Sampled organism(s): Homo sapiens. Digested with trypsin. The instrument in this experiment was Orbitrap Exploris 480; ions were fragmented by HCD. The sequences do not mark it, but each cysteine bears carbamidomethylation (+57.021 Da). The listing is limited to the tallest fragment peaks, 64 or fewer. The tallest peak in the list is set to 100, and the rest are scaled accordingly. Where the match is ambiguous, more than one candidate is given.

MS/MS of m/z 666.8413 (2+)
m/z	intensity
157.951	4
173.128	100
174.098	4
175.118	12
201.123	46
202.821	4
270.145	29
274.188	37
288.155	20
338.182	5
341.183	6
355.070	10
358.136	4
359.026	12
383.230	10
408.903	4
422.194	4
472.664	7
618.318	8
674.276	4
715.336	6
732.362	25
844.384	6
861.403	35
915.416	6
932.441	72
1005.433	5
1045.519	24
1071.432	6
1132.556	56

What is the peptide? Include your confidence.
1) SISLAENTQDVR - secure

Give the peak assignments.
173.128 is a2; 175.118 is y1; 201.123 is b2; 270.145 is b3-H2O; 274.188 is y2; 288.155 is b3; 383.230 is b4-H2O; 618.318 is y5; 715.336 is y6-NH3; 732.362 is y6; 844.384 is y7-NH3; 861.403 is y7; 915.416 is y8-NH3; 932.441 is y8; 1045.519 is y9; 1132.556 is y10

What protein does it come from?
Sulfotransferase 2B1 (SULT2B1, O00204), residues 48 to 59.